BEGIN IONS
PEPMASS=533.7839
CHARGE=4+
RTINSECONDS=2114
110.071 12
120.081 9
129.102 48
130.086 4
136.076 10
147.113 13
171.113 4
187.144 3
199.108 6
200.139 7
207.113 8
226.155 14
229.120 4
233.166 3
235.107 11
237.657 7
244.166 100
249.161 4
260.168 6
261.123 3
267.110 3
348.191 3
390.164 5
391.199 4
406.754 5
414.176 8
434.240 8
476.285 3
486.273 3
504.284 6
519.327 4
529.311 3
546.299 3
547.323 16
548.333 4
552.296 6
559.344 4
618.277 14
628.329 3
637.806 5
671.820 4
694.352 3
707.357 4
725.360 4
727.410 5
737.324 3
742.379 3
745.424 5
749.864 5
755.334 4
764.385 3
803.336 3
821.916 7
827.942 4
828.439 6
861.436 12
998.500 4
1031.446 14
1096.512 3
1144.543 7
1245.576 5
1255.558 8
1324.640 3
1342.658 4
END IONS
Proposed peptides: {"AKSFLPTIFEHPYEIDPK": "99%"}
PTMs: none; Precursor error: +3.5 ppm; Share of listed intensity explained: 73%; Bond coverage: 10 of 17; Protein match: Alpha-glucan phosphorylase (Amuc_0235, B2UMC9); Precursor neutral mass: 2131.106 Da; Stretches of unproven order: A1-K2, S3-F4, P6-T7, F9-E10, Y13-D16
Fragment annotation:
ion	m/z
immonium H	110.071
immonium F	120.081
y1-H2O	129.102
y1-NH3	130.086
immonium Y	136.076
y1	147.113
int(PT-CO)	171.113
int(PT)	199.108
b2	200.139
int(SF-CO)	207.113
y2-H2O	226.155
int(ID)	229.120
int(SF)	235.107
y2	244.166
int(PY)	261.123
int(EH)	267.110
int(SFL)	348.191
int(PYE)	390.164
int(FEH)	414.176
b4	434.240
int(KSFL)	476.285
a5	519.327
b5-H2O	529.311
b5	547.323
int(PYEID)	618.277
y10++	637.806
y11++	694.352
int(PTIFEH)	725.360
b7-H2O	727.410
b7	745.424
y6	764.385
b14-H2O++	821.916
y7	861.436
y8	998.500

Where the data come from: Source species: Akkermansia muciniphila ATCC BAA-835. Sample conditions: strain: MucT (ATCC BAA-835); material: cells; medium: basal medium; treatment: vehicle control; time: 12 h. The sample was digested using trypsin. Spectra from Orbitrap Exploris 480, fragmentation method HCD.